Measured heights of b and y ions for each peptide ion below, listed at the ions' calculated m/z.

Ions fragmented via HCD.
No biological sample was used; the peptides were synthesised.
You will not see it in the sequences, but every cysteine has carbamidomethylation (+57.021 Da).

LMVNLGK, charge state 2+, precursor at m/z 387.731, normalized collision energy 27
147.113;3.3 (y1)
204.134;15.6 (y2)
245.132;14.7 (b2)
265.668;0.6 (y5++)
317.218;19.4 (y3)
331.189;1.6 (y6++)
344.200;0.6 (b3)
431.261;20.8 (y4)
458.243;2.7 (b4)
530.330;100.0 (y5)
661.370;60.7 (y6)

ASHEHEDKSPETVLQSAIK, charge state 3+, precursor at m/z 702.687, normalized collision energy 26
147.113;38.0 (y1)
260.197;7.8 (y2)
418.266;8.3 (y4)
425.178;9.7 (b4)
467.704;36.4 (b8++)
511.220;64.0 (b9++)
543.314;100.0 (y10++)
546.325;6.9 (y5)
559.747;17.2 (b10++)
586.830;10.9 (y11++)
624.268;32.0 (b11++)
659.409;43.2 (y6)
674.792;19.7 (b12++)
724.326;36.1 (b13++)
758.477;10.3 (y7)
780.868;11.2 (b14++)
806.306;20.9 (b7)
841.441;54.7 (y15++)
859.525;43.3 (y8)
888.413;24.0 (b16++)
905.963;28.1 (y16++)
923.932;10.5 (b17++)
934.401;41.5 (b8)
980.474;20.7 (b18++)
988.567;11.2 (y9)
1021.433;25.0 (b9)
1085.620;46.8 (y10)

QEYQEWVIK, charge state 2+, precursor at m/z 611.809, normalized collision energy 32
147.113;100.0 (y1)
258.108;48.7 (b2)
260.197;88.3 (y2)
359.265;35.9 (y3)
401.727;2.9 (y6++)
421.172;36.6 (b3)
483.258;9.8 (y7++)
545.345;48.0 (y4)
549.230;1.7 (b4)
674.387;66.3 (y5)
802.446;41.6 (y6)
864.352;2.0 (b6)
965.509;58.9 (y7)
1094.552;11.4 (y8)

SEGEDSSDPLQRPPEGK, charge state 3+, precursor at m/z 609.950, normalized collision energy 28
147.113;1.1 (y1)
204.134;6.5 (y2)
217.082;36.2 (b2)
274.103;8.1 (b3)
342.195;0.3 (y6++)
403.146;3.8 (b4)
406.225;0.8 (y7++)
430.230;0.7 (y4)
462.767;0.2 (y8++)
511.293;34.7 (y9++)
518.173;1.8 (b5)
527.282;7.9 (y5)
568.807;5.0 (y10++)
605.205;0.3 (b6)
612.323;8.7 (y11++)
655.839;20.3 (y12++)
683.383;5.5 (y6)
713.352;35.5 (y13++)
777.873;8.4 (y14++)
806.384;100.0 (y15++)
811.442;4.1 (y7)
870.905;1.8 (y16++)
924.526;1.5 (y8)
1021.579;14.7 (y9)
1136.606;1.3 (y10)

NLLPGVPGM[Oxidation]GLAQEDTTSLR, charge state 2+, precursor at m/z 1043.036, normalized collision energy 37
175.119;29.0 (y1)
228.134;100.0 (b2)
288.203;12.0 (y2)
341.218;81.9 (b3)
375.235;16.6 (y3)
577.330;87.7 (y5)
692.357;23.4 (y6)
746.359;33.4 (y14++)
821.400;28.9 (y7)
949.458;34.0 (y8)
1020.496;60.4 (y9)
1133.580;14.9 (y10)
1190.601;32.5 (y11)
1394.658;12.7 (y13)
1491.711;39.8 (y14)